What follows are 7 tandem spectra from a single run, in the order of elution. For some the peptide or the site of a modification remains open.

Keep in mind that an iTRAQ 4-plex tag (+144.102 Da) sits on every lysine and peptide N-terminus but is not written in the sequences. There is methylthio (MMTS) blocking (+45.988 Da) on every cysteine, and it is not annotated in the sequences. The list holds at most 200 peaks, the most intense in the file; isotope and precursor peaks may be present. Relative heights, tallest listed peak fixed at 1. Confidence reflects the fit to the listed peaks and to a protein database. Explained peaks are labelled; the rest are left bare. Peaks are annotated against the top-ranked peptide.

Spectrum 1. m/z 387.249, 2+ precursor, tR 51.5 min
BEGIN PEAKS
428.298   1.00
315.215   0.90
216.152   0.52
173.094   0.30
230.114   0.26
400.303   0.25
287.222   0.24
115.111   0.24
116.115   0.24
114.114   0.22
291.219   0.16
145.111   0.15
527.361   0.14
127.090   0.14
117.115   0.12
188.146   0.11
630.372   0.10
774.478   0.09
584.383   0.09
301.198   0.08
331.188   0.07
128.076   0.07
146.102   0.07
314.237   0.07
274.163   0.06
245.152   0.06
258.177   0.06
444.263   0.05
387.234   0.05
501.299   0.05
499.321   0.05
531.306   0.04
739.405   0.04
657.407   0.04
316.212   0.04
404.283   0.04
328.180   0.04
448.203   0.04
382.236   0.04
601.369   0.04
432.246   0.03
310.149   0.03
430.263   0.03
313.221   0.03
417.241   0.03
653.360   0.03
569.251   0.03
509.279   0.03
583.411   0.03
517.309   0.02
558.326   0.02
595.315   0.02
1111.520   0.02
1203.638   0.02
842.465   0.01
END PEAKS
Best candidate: not identified

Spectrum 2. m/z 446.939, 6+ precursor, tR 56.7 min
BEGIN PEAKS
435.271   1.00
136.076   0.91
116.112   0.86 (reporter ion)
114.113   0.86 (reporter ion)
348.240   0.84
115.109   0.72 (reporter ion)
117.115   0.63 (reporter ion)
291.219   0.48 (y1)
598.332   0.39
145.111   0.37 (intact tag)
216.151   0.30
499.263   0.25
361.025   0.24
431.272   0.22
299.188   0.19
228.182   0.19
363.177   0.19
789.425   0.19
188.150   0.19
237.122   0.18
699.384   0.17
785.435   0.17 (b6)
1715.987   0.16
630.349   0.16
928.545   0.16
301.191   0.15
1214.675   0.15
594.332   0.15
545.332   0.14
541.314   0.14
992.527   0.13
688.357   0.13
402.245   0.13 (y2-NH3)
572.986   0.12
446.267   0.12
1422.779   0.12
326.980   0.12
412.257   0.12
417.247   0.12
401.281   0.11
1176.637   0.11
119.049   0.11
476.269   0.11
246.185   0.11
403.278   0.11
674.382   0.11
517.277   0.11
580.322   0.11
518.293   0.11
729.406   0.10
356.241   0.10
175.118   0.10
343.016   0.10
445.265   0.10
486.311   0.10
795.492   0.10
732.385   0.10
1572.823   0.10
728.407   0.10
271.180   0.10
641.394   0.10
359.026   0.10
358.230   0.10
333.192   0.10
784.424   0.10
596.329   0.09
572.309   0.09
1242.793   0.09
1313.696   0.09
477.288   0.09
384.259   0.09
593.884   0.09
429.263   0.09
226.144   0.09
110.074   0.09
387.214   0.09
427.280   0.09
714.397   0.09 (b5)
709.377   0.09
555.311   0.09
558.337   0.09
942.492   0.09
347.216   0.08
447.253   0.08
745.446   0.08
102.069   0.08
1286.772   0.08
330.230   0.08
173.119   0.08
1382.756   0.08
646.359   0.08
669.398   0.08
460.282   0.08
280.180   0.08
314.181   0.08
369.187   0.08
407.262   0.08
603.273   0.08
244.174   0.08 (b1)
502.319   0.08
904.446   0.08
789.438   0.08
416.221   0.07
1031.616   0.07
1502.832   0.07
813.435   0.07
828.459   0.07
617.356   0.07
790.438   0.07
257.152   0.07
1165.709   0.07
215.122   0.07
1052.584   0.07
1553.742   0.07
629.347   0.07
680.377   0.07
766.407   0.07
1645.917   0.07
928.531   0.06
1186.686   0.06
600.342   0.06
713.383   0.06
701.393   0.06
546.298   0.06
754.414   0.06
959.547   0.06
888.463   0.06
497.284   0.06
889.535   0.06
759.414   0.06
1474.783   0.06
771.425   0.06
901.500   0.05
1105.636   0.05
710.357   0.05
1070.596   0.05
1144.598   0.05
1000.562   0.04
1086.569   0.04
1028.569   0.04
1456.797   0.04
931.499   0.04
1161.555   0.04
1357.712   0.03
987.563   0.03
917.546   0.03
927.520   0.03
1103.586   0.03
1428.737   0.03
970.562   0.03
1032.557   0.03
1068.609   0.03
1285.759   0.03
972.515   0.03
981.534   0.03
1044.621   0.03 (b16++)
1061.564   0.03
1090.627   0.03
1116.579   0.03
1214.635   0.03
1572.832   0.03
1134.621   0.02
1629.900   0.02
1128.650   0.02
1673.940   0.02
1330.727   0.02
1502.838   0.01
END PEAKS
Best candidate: VINDQALLADLKRHVLAVQK
Conf.: 25%

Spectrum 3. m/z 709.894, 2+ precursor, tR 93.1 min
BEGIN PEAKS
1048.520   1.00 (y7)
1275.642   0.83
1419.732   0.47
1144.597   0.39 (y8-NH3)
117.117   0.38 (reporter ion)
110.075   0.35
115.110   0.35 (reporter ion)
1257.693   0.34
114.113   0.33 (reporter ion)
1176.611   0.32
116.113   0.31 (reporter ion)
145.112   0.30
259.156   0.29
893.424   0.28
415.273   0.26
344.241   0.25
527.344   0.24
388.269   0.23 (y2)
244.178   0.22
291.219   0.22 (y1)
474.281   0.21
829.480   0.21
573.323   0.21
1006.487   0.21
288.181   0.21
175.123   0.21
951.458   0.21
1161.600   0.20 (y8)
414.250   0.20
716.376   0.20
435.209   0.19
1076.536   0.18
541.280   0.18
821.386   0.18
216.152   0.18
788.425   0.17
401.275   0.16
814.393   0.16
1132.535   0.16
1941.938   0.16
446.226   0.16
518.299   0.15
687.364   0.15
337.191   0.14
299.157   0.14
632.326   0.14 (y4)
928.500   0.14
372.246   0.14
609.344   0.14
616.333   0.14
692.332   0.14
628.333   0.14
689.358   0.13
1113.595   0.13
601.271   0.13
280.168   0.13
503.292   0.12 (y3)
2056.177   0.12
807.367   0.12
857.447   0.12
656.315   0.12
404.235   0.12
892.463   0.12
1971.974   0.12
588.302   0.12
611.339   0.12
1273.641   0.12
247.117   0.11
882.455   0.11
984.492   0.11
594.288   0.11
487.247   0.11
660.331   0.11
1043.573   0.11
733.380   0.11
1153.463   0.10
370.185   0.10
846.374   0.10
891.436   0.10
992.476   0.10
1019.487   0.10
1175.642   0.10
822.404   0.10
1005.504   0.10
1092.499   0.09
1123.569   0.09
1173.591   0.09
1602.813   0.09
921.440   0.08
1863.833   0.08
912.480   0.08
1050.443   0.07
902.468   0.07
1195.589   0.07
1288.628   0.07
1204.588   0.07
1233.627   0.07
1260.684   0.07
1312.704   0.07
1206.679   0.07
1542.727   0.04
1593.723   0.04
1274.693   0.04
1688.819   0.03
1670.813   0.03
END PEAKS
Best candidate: LIMREEDPK
Conf.: 65%

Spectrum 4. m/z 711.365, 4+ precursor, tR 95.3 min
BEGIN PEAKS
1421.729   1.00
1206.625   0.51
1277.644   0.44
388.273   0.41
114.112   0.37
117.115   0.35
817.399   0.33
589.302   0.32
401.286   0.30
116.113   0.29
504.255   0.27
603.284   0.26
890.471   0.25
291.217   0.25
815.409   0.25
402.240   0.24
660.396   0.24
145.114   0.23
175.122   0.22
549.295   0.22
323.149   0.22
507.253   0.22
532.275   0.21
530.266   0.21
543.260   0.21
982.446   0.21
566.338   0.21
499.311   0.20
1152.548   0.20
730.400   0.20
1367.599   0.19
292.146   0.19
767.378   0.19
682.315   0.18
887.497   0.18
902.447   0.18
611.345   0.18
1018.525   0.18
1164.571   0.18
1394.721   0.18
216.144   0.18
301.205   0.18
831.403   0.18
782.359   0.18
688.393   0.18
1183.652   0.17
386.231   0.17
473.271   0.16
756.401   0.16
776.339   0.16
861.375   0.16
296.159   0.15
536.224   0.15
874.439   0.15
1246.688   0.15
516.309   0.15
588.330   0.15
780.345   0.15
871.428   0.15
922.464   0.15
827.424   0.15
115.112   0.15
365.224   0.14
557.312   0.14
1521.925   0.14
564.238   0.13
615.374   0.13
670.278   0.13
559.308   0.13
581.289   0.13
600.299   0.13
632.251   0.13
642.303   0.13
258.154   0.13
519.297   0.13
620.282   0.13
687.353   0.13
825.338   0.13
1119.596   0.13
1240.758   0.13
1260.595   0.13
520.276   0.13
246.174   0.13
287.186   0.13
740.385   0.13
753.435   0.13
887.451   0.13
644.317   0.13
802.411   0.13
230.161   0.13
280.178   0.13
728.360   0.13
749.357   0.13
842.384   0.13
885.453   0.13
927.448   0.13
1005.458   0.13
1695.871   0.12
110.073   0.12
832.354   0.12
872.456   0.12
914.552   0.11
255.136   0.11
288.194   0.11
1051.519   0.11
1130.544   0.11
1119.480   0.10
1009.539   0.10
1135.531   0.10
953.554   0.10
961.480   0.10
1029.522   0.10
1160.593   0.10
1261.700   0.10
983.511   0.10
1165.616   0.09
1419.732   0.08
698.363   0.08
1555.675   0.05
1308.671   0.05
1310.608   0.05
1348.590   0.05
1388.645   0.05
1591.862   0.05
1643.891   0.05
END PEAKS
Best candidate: unknown

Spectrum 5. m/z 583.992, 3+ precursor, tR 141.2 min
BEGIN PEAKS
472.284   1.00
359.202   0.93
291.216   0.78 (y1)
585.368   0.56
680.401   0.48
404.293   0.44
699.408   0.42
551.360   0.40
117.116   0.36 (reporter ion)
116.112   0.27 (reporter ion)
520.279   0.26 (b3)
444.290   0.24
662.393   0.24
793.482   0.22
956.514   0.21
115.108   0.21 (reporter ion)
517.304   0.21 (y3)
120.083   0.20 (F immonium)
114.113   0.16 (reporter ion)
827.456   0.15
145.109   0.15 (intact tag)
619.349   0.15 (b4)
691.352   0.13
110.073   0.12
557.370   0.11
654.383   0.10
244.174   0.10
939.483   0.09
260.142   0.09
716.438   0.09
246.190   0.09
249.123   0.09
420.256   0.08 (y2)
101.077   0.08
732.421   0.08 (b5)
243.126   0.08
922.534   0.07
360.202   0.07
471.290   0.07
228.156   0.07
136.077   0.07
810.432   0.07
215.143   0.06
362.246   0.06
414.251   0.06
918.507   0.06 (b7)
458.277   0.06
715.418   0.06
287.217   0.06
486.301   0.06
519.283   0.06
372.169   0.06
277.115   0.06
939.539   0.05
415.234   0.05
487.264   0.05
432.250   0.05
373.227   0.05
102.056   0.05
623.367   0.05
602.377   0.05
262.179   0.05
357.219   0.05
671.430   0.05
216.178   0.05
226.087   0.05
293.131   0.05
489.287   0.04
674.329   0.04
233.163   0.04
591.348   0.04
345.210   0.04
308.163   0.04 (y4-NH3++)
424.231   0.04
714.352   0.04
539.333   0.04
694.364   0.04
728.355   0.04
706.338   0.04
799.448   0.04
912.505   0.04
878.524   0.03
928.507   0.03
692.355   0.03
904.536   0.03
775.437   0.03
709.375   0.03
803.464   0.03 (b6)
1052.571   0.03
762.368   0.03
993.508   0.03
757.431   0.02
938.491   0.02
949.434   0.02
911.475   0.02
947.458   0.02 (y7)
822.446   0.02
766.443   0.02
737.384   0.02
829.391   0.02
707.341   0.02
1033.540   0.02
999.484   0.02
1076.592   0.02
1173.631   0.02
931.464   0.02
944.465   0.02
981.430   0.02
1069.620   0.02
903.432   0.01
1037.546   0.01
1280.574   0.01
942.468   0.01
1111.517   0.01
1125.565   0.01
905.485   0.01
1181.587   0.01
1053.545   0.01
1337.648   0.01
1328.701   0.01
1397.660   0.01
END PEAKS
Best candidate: FLDVLADVTDPEK
Conf.: 45%

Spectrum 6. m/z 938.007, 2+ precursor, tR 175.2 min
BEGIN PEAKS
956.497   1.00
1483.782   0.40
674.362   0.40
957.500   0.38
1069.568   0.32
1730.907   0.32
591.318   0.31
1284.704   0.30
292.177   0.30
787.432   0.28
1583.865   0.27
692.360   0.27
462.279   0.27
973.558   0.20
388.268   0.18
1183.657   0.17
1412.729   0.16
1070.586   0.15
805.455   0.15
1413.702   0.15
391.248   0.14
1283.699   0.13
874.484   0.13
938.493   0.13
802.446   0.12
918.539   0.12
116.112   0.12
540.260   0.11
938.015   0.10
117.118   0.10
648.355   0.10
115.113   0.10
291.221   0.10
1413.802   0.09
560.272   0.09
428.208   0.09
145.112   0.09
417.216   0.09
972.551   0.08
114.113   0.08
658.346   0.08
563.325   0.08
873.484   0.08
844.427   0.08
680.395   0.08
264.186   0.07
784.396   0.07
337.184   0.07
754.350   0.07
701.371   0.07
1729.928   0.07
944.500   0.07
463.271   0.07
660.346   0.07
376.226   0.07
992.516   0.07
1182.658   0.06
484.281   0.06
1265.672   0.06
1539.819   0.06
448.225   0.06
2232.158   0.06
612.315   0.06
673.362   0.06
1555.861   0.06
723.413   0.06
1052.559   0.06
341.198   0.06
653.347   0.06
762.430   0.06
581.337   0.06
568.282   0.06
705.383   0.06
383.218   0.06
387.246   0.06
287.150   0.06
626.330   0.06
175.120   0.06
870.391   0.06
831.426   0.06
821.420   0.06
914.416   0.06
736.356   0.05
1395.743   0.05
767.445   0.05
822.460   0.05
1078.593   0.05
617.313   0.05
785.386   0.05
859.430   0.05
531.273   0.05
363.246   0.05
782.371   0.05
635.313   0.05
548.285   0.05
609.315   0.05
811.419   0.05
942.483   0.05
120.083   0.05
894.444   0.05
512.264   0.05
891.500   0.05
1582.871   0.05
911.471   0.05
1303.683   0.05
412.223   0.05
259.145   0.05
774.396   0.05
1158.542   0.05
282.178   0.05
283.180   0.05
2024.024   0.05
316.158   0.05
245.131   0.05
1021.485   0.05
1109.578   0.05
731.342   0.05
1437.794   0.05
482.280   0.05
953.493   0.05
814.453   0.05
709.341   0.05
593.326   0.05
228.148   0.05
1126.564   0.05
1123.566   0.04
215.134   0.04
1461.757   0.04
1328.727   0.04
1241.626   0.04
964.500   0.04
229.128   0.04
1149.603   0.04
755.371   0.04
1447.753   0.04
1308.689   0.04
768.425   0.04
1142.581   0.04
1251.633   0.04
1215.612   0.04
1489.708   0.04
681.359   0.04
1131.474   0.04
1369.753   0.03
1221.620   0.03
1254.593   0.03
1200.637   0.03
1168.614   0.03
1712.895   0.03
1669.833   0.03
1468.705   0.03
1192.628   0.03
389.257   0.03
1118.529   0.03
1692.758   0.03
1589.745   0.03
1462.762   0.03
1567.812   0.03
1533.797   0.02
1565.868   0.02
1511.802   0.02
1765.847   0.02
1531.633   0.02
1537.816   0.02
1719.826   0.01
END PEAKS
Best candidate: none found

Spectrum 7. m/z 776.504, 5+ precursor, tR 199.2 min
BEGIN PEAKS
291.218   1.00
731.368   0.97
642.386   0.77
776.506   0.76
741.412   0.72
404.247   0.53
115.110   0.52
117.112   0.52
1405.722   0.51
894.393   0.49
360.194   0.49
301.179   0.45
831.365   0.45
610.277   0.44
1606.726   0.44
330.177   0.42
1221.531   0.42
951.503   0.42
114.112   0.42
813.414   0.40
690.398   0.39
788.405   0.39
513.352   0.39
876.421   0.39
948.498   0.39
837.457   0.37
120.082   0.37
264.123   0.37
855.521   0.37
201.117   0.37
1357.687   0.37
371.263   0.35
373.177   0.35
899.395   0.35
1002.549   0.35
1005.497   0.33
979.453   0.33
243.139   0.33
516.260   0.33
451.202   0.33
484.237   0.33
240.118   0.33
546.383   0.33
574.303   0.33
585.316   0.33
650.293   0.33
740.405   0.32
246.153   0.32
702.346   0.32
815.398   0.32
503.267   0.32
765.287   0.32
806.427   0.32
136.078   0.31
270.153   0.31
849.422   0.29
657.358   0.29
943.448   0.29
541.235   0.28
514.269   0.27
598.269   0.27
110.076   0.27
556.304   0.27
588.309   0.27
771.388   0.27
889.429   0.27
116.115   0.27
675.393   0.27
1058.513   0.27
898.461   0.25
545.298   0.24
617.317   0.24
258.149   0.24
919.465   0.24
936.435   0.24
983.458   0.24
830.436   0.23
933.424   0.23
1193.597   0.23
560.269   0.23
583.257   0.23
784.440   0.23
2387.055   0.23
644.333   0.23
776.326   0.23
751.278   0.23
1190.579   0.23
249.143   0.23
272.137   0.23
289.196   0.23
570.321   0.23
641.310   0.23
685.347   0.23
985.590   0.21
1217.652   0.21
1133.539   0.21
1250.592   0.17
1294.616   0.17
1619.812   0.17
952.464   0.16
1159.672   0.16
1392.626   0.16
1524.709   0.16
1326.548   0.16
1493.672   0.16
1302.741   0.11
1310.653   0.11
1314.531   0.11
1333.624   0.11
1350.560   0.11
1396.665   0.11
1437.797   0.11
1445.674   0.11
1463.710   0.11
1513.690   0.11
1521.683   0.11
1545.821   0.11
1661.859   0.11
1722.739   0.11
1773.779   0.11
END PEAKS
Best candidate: not identified

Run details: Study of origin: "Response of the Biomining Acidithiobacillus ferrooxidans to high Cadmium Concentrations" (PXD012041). Sample: Acidithiobacillus ferrooxidans ATCC 53993. Experimental condition: strain: ATCC 53993; material: cells; itraq mix: control (114), adapted to 100 mM CdSO4 (115), 60 min shock in 75 mM CdSO4 (116). Proteins were subjected to digestion with trypsin. The spectra were recorded on TripleTOF 5600.